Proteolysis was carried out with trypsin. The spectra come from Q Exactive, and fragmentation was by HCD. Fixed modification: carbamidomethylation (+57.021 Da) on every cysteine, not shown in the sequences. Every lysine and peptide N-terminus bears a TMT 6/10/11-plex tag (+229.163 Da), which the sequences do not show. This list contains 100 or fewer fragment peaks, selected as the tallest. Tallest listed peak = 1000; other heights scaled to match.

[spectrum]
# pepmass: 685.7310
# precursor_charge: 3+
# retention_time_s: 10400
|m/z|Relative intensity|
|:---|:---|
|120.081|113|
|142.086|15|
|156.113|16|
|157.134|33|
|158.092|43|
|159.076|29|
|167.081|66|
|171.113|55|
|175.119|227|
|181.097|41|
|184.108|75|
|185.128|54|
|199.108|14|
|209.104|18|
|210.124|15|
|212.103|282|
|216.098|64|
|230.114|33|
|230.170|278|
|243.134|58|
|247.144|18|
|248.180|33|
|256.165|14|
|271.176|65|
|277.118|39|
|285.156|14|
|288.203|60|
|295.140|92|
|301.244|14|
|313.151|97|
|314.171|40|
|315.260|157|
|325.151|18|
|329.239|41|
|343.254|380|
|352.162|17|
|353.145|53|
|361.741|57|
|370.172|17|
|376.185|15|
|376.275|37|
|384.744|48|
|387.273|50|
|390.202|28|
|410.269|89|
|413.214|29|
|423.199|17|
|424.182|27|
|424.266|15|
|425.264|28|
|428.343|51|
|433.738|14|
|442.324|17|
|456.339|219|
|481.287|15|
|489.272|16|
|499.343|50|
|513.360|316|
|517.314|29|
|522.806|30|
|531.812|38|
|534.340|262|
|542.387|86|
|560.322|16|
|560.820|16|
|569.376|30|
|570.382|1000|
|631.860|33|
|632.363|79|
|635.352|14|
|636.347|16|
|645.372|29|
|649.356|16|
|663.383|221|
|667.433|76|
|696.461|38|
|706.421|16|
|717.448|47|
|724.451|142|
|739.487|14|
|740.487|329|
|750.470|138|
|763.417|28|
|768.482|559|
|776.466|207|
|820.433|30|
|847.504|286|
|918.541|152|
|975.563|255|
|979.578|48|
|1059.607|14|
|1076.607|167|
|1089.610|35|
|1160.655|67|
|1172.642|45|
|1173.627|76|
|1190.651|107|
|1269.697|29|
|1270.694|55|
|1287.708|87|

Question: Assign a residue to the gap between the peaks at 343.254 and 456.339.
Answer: Gap of 113.085 observed, consistent with residue mass 113.084 for leucine or isoleucine (L/I).

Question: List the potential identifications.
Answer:
1. LLGGPTPNTGAALEFVLR	99%

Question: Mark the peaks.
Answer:
570.382	b(4)
768.482	b(6)
343.254	b(1)
740.487	a(6)
513.360	b(3)
847.504	y(7)
212.103	PN internal
230.170	cleaved tag
534.340	y(4)
975.563	y(9)
175.119	y(1)
663.383	y(5)
456.339	b(2)
776.466	y(6)
1076.607	y(10)
315.260	a(1)
918.541	y(8)
750.470	b(6)-H2O
120.081	Imm-F
1190.651	y(11)
313.151	TPN internal
295.140	TPN-H2O internal
1287.708	y(12)
542.387	a(4)
1173.627	y(11)-NH3
667.433	b(5)
184.108	PN-CO internal
271.176	y(2)-NH3
216.098	NT internal
288.203	y(2)
243.134	LE internal
171.113	LG internal
185.128	AL internal
428.343	a(2)
387.273	y(3)
979.578	b(8)
1172.642	y(11)-H2O
158.092	y(1)-NH3
181.097	PT-H2O internal
314.171	ALE internal
277.118	EF internal
230.114	TGA internal
157.134	AL-CO internal
1269.697	y(12)-H2O
645.372	y(5)-H2O
159.076	TG internal
517.314	y(4)-NH3
390.202	LEF internal
247.144	FV internal
370.172	PNTG internal
489.272	LEFV internal
376.185	EFV internal
256.165	AAL internal
635.352	y(12)-H2O++
199.108	PT internal

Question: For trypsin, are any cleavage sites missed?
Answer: Missed sites: 0.

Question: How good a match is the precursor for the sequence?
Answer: The calculated m/z comes out at 685.7315, for an error of -0.8 ppm.

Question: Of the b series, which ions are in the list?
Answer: b1, b2, b3, b4, b5, b6 and b8.